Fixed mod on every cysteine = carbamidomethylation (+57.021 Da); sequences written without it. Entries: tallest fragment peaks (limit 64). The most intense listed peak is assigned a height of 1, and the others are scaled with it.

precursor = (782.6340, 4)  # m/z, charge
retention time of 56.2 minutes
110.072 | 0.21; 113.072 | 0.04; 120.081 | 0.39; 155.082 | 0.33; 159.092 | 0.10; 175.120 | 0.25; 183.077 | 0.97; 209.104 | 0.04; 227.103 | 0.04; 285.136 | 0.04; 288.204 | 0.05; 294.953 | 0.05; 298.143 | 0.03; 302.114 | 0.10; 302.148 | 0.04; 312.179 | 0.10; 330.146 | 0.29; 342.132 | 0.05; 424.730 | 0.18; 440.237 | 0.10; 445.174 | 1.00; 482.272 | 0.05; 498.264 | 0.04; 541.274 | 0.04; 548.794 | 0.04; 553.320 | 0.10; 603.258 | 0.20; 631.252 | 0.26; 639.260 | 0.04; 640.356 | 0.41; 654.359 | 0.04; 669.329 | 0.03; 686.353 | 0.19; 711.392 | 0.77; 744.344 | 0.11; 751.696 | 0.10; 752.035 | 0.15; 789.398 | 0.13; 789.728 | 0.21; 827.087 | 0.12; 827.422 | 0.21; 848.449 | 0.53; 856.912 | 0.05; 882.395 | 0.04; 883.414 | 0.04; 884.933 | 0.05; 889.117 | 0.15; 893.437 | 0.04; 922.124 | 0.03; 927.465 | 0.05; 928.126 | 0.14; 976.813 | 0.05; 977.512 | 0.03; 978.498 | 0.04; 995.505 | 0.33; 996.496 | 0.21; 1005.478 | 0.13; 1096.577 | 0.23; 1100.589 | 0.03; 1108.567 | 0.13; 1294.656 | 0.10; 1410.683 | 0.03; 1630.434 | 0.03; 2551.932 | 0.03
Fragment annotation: [(175.120, "y1 +R"), (312.179, "y2 +H"), (440.237, "y3 +Q"), (553.320, "y4 +L"), (640.356, "y5 +S"), (711.392, "y6 +A"), (848.449, "y7 +H"), (424.730, "y7++"), (498.264, "y8++ +F"), (1096.577, "y9 +T"), (548.794, "y9++"), (686.353, "y11++ +FQ"), (856.912, "y14++ +PED"), (1005.478, "y17++ +PEA"), (751.696, "y19+++ +SR"), (789.398, "y20+++ +L"), (827.087, "y21+++ +L"), (889.117, "y22+++ +W"), (927.465, "y23+++ +D"), (977.512, "y8-H2O"), (978.498, "y8-NH3"), (883.414, "y15-H2O++"), (183.077, "b2-H2O"), (330.146, "b3-H2O"), (445.174, "b4-H2O"), (631.252, "b5-H2O"), (744.344, "b6-H2O"), (209.104, "int. HA"), (227.103, "int. PE"), (285.136, "int. FH"), (298.143, "int. PEA"), (302.114, "int. DW"), (342.132, "int. PED"), (639.260, "int. PEAPED"), (110.072, "imm. H"), (120.081, "imm. F"), (159.092, "imm. W"), (752.035, "y19+++ 13C"), (789.728, "y20+++ 13C"), (827.422, "y21+++ 13C")]
Candidate: (ac)-TGFDWLLSRPEAPEDFQTFHASLQHR
Chance of being right: 0.99
Alternatives: none
PTMs: acetylation on the N-terminus
Chemical formula: C142H203N39O42
Calculated monoisotopic mass: 3126.4948 Da
Protein: Archaemetzincin-1 (AMZ1, Q400G9)
Residues: 62-87
Neutral mass: 3126.507 Da

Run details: The sample material stems from Homo sapiens. Proteins were cut into peptides with trypsin. The fragments were produced by HCD.